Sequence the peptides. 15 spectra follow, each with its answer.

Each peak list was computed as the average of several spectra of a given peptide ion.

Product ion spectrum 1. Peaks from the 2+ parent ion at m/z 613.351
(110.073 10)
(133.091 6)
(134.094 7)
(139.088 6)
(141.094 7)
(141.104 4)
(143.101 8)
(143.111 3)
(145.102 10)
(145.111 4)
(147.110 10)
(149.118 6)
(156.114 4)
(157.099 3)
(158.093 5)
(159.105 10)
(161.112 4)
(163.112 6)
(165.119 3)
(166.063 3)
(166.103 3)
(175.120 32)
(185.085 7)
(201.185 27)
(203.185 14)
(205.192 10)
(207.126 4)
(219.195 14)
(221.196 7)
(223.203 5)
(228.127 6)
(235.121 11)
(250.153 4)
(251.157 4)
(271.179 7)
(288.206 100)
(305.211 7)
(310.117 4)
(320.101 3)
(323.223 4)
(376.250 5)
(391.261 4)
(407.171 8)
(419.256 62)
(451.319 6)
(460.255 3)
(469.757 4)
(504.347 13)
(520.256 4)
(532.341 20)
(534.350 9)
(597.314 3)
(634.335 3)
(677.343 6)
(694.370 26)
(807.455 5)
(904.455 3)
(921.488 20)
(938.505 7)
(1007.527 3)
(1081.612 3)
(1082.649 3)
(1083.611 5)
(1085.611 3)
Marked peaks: 110.073 imm H, 158.093 y1-17, 175.120 y1, 207.126 internal-PH-28, 235.121 internal-PH, 271.179 y2-17, 288.206 y2, 305.211 cleaved tag, 310.117 internal-HGD, 391.261 a1, 407.171 internal-PHGD, 419.256 b1, 460.255 y4, 469.757 b6(2+), 504.347 a2, 520.256 internal-PHGDI, 532.341 b2, 597.314 y5, 677.343 y6-17, 694.370 y6, 807.455 y7, 921.488 b6-17, 938.505 b6
Sequence: (+304.21)-NIPHGDIR (confidence 0.99)

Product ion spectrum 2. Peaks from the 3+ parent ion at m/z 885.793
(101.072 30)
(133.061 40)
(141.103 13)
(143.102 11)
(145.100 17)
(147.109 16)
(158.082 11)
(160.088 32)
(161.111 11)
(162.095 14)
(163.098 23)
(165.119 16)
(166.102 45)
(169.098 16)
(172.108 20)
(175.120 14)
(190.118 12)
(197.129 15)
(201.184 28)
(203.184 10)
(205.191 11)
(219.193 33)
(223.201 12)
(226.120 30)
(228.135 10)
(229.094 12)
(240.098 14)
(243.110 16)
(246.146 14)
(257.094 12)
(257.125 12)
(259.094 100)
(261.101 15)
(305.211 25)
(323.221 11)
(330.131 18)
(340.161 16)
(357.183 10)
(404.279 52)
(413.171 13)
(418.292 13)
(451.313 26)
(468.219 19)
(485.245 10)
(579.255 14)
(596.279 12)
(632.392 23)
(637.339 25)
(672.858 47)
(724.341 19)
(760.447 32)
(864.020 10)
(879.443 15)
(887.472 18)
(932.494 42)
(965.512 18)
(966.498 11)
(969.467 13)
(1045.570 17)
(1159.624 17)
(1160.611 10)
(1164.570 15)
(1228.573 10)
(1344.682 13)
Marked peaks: 101.072 imm Q, 133.061 y1, 228.135 y2-18, 246.146 y2, 305.211 cleaved tag, 340.161 internal-PQN, 357.183 y3-17, 404.279 b1, 468.219 internal-QPQN, 485.245 y4-17, 596.279 internal-PQNQQ, 632.392 b3, 724.341 internal-PQNQQQ, 760.447 b4, 932.494 b6, 969.467 y8, 1045.570 b7, 1159.624 b8, 1160.611 b8 M+1, 1344.682 b10
Sequence: (+304.21)-VEVQGDLNNALTQPQNQQQLN (confidence 0.99)

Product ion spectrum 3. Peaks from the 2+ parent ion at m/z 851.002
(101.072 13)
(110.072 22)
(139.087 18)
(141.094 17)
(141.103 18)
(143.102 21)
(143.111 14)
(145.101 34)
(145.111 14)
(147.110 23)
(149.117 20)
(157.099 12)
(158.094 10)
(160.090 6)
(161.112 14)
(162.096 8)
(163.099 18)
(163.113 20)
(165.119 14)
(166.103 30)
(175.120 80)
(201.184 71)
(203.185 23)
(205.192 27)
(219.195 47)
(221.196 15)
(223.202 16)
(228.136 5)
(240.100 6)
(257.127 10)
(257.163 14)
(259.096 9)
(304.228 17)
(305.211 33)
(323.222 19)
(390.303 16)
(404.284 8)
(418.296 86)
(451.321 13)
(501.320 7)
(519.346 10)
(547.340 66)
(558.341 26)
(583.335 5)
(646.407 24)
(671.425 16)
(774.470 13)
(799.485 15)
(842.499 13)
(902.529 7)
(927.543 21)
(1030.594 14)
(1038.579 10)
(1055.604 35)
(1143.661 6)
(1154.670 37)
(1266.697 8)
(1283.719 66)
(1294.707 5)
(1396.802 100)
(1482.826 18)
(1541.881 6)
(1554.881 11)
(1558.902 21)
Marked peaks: 101.072 imm Q, 158.094 y1-17, 175.120 y1, 228.136 internal-VQ, 257.127 internal-QQ, 257.163 y2-17, 305.211 cleaved tag, 390.303 a1, 418.296 b1, 501.320 y5, 519.346 a2, 547.340 b2, 558.341 y6, 646.407 b3, 671.425 y7, 774.470 b4, 799.485 y8, 842.499 precursor-17(2+), 902.529 b5, 927.543 y9, 1030.594 b6, 1038.579 y10-17, 1055.604 y10, 1143.661 b7, 1154.670 y11, 1266.697 y12-17, 1283.719 y12
Sequence: (+304.21)-LEVQQQLGGGIVR (confidence 0.99)

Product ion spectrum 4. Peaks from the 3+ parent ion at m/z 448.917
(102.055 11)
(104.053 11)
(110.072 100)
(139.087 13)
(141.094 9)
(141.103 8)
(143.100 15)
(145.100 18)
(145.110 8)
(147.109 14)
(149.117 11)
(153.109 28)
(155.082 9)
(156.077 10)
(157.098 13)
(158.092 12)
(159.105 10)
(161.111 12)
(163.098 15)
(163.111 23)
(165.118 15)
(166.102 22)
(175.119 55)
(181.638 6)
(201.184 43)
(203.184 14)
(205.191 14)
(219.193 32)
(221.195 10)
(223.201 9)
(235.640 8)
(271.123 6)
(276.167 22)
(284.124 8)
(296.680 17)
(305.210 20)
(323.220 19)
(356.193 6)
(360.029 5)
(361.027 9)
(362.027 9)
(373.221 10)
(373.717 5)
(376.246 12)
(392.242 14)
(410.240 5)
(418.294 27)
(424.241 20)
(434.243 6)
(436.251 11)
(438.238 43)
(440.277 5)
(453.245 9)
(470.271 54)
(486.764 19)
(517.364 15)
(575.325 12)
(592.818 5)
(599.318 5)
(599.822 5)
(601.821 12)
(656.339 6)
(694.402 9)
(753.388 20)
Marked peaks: 102.055 imm E, 104.053 imm M, 158.092 y1-17, 175.119 y1, 235.640 y4(2+), 276.167 y2, 284.124 internal-PGE, 296.680 b2(2+), 305.210 cleaved tag, 356.193 y3-17, 373.221 y3, 373.717 b4(2+), 436.251 b1, 438.238 b5(2+), 453.245 y4-17, 470.271 y4, 486.764 b6(2+), 575.325 b2-17, 599.318 y5, 656.339 y6, 753.388 y7
Sequence: (+304.21)-MRPGEPPTR (confidence 0.99)

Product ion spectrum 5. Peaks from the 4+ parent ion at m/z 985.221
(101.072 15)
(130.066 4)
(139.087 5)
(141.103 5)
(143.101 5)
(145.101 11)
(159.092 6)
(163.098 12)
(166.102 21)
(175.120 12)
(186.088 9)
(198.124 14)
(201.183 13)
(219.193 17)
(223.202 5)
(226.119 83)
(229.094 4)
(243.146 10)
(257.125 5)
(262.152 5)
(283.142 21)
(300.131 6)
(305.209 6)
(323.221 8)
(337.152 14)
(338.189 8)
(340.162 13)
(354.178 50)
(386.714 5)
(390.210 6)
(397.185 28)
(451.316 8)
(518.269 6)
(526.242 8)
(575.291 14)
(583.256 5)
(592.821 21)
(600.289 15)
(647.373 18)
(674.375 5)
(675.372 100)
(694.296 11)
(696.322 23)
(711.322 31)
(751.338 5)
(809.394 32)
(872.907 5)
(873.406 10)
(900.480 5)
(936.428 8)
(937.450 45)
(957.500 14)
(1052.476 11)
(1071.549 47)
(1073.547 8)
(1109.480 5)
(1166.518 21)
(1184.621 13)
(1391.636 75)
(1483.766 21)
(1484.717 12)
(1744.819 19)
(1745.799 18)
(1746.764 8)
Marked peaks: 101.072 imm Q, 159.092 imm W, 175.120 y1, 186.088 internal-GQ, 198.124 internal-QP-28, 226.119 internal-QP, 229.094 internal-GGN, 257.125 internal-QQ, 262.152 y2, 283.142 internal-GQP, 300.131 internal-AGGN, 305.209 cleaved tag, 340.162 internal-GGQP, 354.178 internal-QPQ, 390.210 y3, 397.185 internal-PAGGN, 518.269 y5, 526.242 internal-PQGGW, 575.291 y6, 583.256 internal-PQGGWG, 647.373 a5, 675.372 b5, 696.322 y14(2+), 751.338 y15-18(2+), 809.394 y8, 872.907 y17(2+), 873.406 y17(2+) M+1, 900.480 b8, 937.450 y9, 957.500 b9, 1052.476 y10, 1071.549 b10, 1166.518 y12, 1184.621 b11, 1391.636 y14, 1483.766 b15, 1744.819 y17, 1745.799 y17 M+1
Sequence: (+304.21)-QGGGAPAGGNIGGGQPQGGWGQPQQPQGGN(+0.98)QFSGGAQSR (confidence 0.90)

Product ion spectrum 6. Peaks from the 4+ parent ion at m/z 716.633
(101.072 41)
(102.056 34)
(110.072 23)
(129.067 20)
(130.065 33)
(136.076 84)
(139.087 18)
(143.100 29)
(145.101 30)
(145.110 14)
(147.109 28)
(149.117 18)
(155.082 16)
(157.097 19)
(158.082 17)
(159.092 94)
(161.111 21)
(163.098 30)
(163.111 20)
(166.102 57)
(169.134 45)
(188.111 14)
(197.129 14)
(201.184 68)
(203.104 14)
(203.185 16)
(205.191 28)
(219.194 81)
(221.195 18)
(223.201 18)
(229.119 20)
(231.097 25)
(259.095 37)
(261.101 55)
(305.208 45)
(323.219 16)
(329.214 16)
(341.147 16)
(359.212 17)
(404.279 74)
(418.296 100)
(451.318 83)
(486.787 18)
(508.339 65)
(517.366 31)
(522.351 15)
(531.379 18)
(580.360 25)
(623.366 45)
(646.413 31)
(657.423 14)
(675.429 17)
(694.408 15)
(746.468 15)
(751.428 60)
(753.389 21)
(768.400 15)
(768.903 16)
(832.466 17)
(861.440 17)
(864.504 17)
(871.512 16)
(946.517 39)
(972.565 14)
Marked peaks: 102.056 imm E, 110.072 imm H, 159.092 imm W, 305.208 cleaved tag, 359.212 y3(2+), 418.296 b1, 451.318 y1, 486.787 y6(2+), 531.379 b2, 580.360 y2, 646.413 b3, 768.400 y11(2+), 768.903 y11(2+) M+1, 832.466 b5, 861.440 y12(2+), 946.517 b7, 972.565 y6
Sequence: (+304.21)-LIDAN(+0.98)GGPVWTEEGFAALHEK(+304.21) (confidence 0.99)

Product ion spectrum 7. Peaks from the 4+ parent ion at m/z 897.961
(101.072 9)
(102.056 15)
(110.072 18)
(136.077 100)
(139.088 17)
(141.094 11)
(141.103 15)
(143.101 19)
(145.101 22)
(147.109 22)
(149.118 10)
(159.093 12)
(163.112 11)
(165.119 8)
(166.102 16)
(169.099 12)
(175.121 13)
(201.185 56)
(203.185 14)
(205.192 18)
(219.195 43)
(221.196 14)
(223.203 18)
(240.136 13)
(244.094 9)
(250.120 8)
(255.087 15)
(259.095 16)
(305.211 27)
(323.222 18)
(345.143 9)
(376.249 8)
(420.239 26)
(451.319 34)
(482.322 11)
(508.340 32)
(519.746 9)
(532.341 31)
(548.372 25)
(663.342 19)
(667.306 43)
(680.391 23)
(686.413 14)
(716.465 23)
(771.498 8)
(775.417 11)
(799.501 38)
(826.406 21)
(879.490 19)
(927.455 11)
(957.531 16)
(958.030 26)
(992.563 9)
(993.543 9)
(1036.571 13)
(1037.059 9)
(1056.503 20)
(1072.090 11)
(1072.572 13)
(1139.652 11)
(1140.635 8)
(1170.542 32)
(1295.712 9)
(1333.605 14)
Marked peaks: 102.056 imm E, 110.072 imm H, 136.077 imm Y, 159.093 imm W, 240.136 internal-APA, 244.094 internal-AGD, 305.211 cleaved tag, 345.143 internal-TEN, 420.239 b1, 451.319 y1, 508.340 y2, 663.342 b3, 680.391 y4, 826.406 b4, 879.490 y7, 927.455 b5, 957.531 y17(2+), 958.030 y17(2+) M+1, 992.563 y8, 1036.571 y19(2+), 1037.059 y19(2+) M+1, 1056.503 b6, 1072.090 y20(2+), 1139.652 y9, 1170.542 b7, 1295.712 y11, 1333.605 b8
Sequence: (+304.21)-N(+0.98)GWYTENYLASAPAALEHGVFIGAAGDGK(+304.21) (confidence 0.99)

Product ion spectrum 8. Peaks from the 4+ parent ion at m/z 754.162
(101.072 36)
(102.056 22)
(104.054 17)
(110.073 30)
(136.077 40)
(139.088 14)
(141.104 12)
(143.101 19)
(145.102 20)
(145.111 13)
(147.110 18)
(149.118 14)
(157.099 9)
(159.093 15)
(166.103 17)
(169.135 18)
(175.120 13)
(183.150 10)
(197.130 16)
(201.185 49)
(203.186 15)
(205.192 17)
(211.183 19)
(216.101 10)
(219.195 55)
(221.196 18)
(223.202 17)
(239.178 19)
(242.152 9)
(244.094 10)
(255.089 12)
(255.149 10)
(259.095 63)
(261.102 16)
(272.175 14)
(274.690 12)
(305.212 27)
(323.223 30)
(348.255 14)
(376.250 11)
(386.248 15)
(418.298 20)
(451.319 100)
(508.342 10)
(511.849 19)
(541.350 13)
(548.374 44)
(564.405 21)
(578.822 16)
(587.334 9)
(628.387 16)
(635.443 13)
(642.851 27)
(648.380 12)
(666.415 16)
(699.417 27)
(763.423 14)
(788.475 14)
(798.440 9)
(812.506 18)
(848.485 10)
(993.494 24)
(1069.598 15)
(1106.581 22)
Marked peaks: 101.072 imm Q, 102.056 imm E, 110.073 imm H, 175.120 y1, 255.149 y2-17, 272.175 y2, 305.212 cleaved tag, 418.298 b1, 541.350 y5, 578.822 b8(2+), 628.387 y6, 642.851 b9(2+), 699.417 y7, 763.423 b11(2+), 812.506 y8
Sequence: (+304.21)-LNHTVTADQLQAFDETILASGIVPR (confidence 0.90)

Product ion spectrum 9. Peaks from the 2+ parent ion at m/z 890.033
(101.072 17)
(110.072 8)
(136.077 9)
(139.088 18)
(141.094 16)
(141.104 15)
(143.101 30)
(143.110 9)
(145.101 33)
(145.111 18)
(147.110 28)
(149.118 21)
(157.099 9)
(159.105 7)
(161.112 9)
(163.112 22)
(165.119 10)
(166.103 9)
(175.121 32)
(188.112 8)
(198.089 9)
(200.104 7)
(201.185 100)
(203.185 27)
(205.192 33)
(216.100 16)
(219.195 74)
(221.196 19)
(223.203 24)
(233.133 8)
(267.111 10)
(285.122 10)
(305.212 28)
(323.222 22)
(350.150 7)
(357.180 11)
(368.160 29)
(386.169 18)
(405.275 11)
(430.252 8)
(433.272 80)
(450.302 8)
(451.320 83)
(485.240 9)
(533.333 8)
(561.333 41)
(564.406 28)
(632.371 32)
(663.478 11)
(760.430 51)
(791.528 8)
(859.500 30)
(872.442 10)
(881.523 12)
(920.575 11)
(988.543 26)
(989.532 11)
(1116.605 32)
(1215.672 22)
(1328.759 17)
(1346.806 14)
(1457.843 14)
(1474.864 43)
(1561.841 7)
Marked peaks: 101.072 imm Q, 305.212 cleaved tag, 357.180 internal-QVE, 405.275 a1, 433.272 b1, 451.320 y1, 485.240 internal-QVEQ, 533.333 a2, 561.333 b2, 564.406 y2, 632.371 b3, 663.478 y3, 760.430 b4, 791.528 y4, 859.500 b5, 881.523 precursor-17(2+), 920.575 y5, 988.543 b6, 989.532 b6 M+1, 1116.605 b7, 1215.672 b8, 1328.759 b9, 1346.806 y9
Sequence: (+304.21)-QQAQVEQVLK(+304.21) (confidence 0.99)

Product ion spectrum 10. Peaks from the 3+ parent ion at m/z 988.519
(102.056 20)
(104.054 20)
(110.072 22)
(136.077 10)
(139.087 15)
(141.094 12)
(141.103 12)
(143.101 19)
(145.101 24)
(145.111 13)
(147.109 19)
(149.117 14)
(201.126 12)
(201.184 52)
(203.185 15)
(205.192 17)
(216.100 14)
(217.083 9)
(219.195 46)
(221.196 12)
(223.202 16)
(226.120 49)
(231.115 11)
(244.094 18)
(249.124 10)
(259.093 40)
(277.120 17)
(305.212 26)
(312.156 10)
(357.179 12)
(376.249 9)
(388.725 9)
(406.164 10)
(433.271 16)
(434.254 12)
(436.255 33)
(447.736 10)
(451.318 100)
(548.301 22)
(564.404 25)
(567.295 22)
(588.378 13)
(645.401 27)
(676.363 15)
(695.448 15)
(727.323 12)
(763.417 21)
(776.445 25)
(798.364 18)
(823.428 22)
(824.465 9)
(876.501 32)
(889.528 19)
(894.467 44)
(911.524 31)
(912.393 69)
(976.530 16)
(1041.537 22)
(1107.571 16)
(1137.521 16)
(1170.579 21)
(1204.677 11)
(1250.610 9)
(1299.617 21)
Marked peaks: 102.056 imm E, 104.054 imm M, 110.072 imm H, 305.212 cleaved tag, 388.725 y4(2+), 406.164 internal-FEE, 433.271 b1, 451.318 y1, 548.301 b2, 588.378 y2, 645.401 y3, 676.363 b3, 763.417 y17(3+), 776.445 y4, 823.428 b4, 824.465 y12-17(2+), 889.528 y5, 894.467 b5, 1041.537 b6, 1170.579 b7, 1204.677 y8, 1299.617 b8
Sequence: (+304.21)-QDQFAFEEFTVLDTVIMGHK(+304.21) (confidence 0.99)

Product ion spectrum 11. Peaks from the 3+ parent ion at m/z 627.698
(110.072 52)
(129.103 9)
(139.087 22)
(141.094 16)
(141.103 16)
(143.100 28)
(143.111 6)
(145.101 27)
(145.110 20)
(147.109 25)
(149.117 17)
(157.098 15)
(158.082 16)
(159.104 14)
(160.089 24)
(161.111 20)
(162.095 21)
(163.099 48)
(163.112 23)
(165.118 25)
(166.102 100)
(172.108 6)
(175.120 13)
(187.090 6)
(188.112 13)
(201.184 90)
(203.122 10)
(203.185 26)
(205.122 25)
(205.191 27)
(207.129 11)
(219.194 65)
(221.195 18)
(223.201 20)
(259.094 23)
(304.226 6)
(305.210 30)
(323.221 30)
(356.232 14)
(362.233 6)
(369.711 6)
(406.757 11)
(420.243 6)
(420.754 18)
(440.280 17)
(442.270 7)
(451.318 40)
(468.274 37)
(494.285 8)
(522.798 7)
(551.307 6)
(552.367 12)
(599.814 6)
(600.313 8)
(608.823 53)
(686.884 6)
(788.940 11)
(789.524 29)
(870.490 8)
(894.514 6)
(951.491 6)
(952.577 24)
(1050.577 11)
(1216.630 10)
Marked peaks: 110.072 imm H, 305.210 cleaved tag, 356.232 b3(2+), 420.754 b4(2+), 451.318 y1, 494.285 b5(2+), 522.798 b6(2+), 551.307 b7(2+), 552.367 y2, 599.814 b8-18(2+), 600.313 b8-17(2+), 608.823 b8(2+), 894.514 y6, 1216.630 b8
Sequence: (+304.21)-RLHEFGGDITK(+304.21) (confidence 0.99)

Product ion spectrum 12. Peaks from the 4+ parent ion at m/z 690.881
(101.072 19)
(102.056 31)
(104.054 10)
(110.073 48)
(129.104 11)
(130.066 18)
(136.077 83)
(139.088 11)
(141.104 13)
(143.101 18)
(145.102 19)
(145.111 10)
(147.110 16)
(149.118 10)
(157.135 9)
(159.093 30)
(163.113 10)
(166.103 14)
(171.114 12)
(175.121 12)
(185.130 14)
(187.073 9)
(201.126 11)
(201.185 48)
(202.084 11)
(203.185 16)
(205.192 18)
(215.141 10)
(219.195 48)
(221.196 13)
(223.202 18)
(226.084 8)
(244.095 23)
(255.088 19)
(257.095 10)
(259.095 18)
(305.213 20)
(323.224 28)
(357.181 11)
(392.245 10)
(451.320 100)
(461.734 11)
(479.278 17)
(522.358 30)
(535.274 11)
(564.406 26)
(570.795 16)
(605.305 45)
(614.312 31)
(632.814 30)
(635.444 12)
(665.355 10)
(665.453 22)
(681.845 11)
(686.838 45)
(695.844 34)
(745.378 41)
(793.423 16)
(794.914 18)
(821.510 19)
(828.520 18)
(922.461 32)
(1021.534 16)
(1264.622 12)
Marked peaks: 101.072 imm Q, 102.056 imm E, 136.077 imm Y, 159.093 imm W, 305.213 cleaved tag, 357.181 internal-QEV, 392.245 b1, 451.320 y1, 479.278 b2, 564.406 y2, 665.355 b3, 665.453 y3, 793.423 b4, 828.520 y4, 922.461 b5, 1021.534 b6, 1264.622 b8
Sequence: (+304.21)-SSWQEVNELIAASNVYTIK(+304.21) (confidence 0.99)

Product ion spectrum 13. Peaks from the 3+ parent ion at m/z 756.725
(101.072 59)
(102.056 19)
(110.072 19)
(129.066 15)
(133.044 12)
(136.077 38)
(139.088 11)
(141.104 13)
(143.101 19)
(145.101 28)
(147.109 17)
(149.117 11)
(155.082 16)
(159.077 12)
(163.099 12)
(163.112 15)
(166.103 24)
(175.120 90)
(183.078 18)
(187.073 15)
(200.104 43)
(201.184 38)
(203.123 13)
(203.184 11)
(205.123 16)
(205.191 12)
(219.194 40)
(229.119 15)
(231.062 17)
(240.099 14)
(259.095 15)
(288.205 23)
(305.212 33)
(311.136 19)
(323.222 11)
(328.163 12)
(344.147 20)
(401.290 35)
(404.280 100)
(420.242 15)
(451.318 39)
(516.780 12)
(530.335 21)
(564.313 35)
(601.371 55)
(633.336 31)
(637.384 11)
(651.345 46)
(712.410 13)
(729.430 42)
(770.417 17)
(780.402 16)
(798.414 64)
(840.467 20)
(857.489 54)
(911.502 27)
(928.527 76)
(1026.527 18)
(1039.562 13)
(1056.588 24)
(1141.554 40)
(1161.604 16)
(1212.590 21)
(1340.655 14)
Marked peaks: 101.072 imm Q, 102.056 imm E, 133.044 imm C(cam), 159.077 internal-DA-28, 175.120 y1, 187.073 internal-DA, 200.104 internal-AQ, 229.119 internal-LD, 231.062 internal-DD, 288.205 y2, 305.212 cleaved tag, 328.163 internal-QAQ, 344.147 internal-LDD, 401.290 y3, 404.280 b1, 420.242 y7-18(2+), 530.335 y4, 564.313 b2, 601.371 y5, 633.336 b3-18, 651.345 b3, 712.410 y6-17, 729.430 y6, 770.417 a4, 780.402 b4-18, 798.414 b4, 840.467 y7-17, 857.489 y7, 911.502 b5, 928.527 y8, 1026.527 b6, 1039.562 y9-17, 1056.588 y9, 1141.554 b7, 1212.590 b8, 1340.655 b9
Sequence: (+304.21)-VC(+57.02)SFLDDAQAQQAELIR (confidence 0.99)

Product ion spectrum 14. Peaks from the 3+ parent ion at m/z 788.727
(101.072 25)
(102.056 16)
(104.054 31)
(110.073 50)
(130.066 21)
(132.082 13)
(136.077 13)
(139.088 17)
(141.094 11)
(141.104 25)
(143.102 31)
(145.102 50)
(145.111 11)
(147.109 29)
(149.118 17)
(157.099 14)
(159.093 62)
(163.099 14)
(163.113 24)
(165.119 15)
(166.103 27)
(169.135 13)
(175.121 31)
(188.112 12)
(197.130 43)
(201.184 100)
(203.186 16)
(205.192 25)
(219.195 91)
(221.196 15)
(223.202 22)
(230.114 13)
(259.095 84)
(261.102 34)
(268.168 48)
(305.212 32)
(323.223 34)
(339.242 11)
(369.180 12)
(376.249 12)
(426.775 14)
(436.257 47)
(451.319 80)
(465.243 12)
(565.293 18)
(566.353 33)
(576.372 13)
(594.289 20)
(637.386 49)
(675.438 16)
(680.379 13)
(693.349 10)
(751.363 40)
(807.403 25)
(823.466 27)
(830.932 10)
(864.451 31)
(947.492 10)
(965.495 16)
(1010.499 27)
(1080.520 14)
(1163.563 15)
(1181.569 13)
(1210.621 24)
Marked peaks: 101.072 imm Q, 102.056 imm E, 104.054 imm M, 159.093 imm W, 305.212 cleaved tag, 436.257 b1, 451.319 y1, 565.293 b2, 566.353 y2, 637.386 y3, 751.363 b4, 807.403 y11(2+), 823.466 y4, 864.451 b5, 947.492 b6-18, 965.495 b6, 1080.520 b7, 1163.563 b8-18, 1181.569 b8
Sequence: (+304.21)-MEGELTN(+0.98)TMTQWADK(+304.21) (confidence 0.99)

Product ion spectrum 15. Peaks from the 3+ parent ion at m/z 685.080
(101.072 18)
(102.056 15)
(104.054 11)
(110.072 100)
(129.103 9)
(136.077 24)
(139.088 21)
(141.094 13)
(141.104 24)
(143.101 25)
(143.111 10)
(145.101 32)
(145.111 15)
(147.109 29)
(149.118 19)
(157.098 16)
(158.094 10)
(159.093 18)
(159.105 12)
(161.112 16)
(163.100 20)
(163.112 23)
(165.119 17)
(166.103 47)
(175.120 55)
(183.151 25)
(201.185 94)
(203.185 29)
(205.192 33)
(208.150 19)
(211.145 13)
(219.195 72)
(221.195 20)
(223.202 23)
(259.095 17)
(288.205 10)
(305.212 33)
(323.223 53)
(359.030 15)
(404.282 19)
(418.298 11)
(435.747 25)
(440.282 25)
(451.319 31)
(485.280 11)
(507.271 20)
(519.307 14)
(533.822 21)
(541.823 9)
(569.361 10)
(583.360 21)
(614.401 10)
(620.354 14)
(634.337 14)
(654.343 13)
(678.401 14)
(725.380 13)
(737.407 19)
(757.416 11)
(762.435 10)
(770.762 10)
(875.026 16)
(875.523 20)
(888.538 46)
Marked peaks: 158.094 y1-17, 175.120 y1, 305.212 cleaved tag, 404.282 b1, 519.307 b2, 533.822 b4(2+), 583.360 b5(2+), 634.337 b3, 678.401 y6, 888.538 y8
Sequence: (+304.21)-VDDK(+304.21)VPLFAVVSR (confidence 0.99)

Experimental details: Taxonomy: Escherichia coli. Ion dissociation was performed by HCD.